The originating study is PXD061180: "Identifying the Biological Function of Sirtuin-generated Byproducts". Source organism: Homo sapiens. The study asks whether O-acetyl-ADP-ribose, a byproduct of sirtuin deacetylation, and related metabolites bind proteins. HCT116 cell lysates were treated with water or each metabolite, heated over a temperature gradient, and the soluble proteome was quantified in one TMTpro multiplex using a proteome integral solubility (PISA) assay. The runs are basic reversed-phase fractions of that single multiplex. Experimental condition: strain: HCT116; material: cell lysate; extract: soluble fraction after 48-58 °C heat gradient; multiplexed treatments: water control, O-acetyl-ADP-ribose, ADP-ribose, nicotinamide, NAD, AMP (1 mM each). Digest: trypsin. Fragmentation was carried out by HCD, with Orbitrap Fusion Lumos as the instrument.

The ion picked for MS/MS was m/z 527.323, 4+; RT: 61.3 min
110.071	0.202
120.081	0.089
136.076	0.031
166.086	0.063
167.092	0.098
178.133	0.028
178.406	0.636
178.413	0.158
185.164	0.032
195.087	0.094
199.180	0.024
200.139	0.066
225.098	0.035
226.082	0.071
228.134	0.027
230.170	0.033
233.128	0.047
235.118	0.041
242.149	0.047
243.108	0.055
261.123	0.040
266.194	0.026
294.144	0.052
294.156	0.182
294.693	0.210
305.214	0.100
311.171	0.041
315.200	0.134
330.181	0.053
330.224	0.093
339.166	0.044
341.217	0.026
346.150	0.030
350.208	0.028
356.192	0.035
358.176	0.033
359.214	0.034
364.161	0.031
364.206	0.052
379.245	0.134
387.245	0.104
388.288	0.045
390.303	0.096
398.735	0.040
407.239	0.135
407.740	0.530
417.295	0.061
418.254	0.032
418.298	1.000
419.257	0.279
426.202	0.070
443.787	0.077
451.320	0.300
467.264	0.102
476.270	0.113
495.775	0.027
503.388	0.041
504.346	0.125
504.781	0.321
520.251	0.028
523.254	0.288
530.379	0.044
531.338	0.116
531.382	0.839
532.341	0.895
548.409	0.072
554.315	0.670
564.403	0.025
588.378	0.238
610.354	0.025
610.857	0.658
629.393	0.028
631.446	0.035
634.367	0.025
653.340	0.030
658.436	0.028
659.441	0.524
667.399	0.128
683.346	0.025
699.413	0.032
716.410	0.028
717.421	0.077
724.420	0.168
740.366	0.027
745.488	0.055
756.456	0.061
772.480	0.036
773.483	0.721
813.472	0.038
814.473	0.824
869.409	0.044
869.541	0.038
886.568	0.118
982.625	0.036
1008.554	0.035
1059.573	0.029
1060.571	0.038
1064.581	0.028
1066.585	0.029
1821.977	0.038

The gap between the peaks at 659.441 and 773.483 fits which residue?
The residue mass of asparagine (N) is 114.043, which matches the gap of 114.042.

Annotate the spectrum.
- y1 +K[TMTpro], 451.320
- y2 +H, 588.378
- y2++, 294.693
- y3 +E, 717.421
- y3++, 359.214
- y4 +P, 814.473
- y4++, 407.740
- y5++ +H, 476.270
- y6 +G, 1008.554
- y6++, 504.781
- y7++ +V, 554.315
- y8++ +L, 610.857
- y9++ +L, 667.399
- y10++ +N, 724.420
- b1 +[TMTpro]-L, 418.298
- b2 +L, 531.382
- b3 +Q, 659.441
- b4 +N, 773.483
- b5 +L, 886.568
- y3-H2O, 699.413
- y3-H2O++, 350.208
- y4-H2O++, 398.735
- y5-H2O++, 467.264
- y6-H2O++, 495.775
- b4-NH3, 756.456
- b5-NH3, 869.541
- b6-NH3, 982.625
- a1, 390.303
- a2, 503.388
- a3, 631.446
- a4, 745.488
- int GH-CO, 167.092
- int GH, 195.087
- int NL-CO, 200.139
- int NL, 228.134
- int HP, 235.118
- int LQ, 242.149
- int QN, 243.108
- int VGH, 294.156
- int NLL, 341.217
- int HPE-H2O, 346.150
- int LQN, 356.192
- int HPE, 364.161
- int LVGH, 407.239
- imm(H), 110.071
- tag ion, 305.214

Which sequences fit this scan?
[TMTpro]-LLQNLLVGHPEHK[TMTpro]
Est. probability: 0.99

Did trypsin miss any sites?
Count: 0.

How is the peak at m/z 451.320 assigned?
m/z 451.320 = y1; the last residue (K), charge 1+.